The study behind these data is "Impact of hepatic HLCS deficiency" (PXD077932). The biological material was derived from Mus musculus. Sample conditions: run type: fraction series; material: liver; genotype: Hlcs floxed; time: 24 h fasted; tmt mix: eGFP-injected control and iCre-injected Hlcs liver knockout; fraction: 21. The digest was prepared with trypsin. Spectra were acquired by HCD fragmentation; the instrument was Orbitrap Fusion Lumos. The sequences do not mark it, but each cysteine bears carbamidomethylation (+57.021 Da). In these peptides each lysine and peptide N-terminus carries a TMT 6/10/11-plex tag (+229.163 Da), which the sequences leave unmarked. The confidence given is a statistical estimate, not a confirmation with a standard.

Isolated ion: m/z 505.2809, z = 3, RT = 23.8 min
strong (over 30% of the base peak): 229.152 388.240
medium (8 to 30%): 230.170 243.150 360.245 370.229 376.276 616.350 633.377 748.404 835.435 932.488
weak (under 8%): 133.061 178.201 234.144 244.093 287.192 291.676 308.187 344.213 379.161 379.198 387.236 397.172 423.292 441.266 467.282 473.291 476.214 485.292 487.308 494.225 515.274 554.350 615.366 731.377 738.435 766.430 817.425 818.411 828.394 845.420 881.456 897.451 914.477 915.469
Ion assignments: 388.240 -> b2, 376.276 -> y1, 616.350 -> y3-NH3, 633.377 -> y3, 835.435 -> y5, 932.488 -> y6, 748.404 -> y4, 360.245 -> a2, 230.170 -> intact tag, 370.229 -> b2-H2O, 914.477 -> y6-H2O, 487.308 -> y2-H2O, 485.292 -> b3, 881.456 -> b7, 817.425 -> y5-H2O, 494.225 -> internal-PPPSD, 287.192 -> b1, 467.282 -> b3-H2O, 397.172 -> internal-PPSD, 308.187 -> y3-H2O 2+, 766.430 -> b6, 818.411 -> y5-NH3, 615.366 -> y3-H2O, 379.198 -> internal-PPPS, 731.377 -> y4-NH3, 515.274 -> y7 2+, 915.469 -> y6-NH3, 738.435 -> a6, 244.093 -> internal-DQ
Interpretation: GTPPPSDQEK [very high]
PTMs: only the fixed ones
Molecular formula: C60[13C]8H110N14[15N]2O22
Calculated monoisotopic mass: 1512.8190 Da
Error: +1.3 ppm
Share of listed intensity explained: 75%
Bonds covered: 8 of 9
Protein: Serine beta-lactamase-like protein LACTB, mitochondrial (Lactb, Q9EP89)
Residues: 242-251